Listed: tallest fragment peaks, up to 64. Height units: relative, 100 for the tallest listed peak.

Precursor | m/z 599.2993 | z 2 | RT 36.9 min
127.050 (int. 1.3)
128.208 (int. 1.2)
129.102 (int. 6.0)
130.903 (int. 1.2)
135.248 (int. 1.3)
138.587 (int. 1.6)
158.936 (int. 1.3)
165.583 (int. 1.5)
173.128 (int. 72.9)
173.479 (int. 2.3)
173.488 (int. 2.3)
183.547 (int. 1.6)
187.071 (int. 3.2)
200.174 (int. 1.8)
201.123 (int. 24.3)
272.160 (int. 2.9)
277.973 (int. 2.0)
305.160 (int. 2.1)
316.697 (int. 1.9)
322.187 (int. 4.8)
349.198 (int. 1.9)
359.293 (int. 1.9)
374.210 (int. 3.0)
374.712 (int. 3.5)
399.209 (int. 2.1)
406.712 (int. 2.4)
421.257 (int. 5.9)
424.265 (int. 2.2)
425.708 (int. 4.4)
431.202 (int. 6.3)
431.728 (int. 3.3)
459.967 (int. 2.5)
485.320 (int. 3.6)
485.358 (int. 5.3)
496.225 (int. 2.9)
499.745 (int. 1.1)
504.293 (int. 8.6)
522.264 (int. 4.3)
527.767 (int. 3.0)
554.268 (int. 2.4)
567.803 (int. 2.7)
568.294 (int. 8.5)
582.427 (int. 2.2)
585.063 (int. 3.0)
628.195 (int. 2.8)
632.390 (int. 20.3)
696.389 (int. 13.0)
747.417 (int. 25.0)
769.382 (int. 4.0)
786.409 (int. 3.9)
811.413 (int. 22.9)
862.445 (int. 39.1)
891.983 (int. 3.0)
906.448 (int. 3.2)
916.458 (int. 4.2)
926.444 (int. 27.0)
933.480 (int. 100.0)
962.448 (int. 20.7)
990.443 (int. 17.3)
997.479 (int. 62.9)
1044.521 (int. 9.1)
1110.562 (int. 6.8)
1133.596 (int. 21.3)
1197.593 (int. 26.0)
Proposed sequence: SLADDKM[+15.9949]VRF (almost certain, 99%)
Mods: oxidation on M7
Molecular formula: C51H84N14O17S
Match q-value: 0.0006
Taxon: Homo sapiens
Order taken from the database: R9-F10
Peak identities:
322.187  y2
421.257  y3
568.294  y4
696.389  y5
811.413  y6
926.444  y7
997.479  y8
1110.562  y9
201.123  b2
272.160  b3
305.160  y2-NH3
504.293  y4-CH4SO
632.390  y5-CH4SO
747.417  y6-CH4SO
862.445  y7-CH4SO
933.480  y8-CH4SO
173.128  a2
1197.593  precursor

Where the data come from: The origin of the sample is Homo sapiens. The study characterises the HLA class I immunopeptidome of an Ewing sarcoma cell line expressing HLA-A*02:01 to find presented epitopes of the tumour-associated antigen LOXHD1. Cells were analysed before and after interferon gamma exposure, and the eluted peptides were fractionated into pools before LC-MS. The sample: run type: fraction series; strain: SK-N-MC expressing HLA-A*02:01; material: cells; health: Ewing sarcoma; treatment: untreated; extract: HLA class I peptides (bb7.2 immunoprecipitation); fraction: 10. Sample preparation did not include digestion with a protease. The experiment used Orbitrap Fusion as its mass spectrometer.